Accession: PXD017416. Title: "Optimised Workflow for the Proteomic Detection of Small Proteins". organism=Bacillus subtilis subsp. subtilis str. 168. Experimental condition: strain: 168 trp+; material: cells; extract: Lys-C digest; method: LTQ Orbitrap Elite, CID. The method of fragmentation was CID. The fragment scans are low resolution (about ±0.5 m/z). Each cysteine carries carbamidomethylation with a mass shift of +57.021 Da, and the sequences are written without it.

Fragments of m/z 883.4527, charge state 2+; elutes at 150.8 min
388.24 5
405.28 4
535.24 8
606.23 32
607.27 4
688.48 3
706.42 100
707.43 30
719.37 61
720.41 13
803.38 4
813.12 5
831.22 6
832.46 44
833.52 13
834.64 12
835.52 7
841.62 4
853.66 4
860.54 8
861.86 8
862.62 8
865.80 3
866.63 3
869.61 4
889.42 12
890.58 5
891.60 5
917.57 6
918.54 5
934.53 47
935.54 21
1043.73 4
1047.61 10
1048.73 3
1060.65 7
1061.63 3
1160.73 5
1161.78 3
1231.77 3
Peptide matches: no confident match
Neutral mass: 1764.891 Da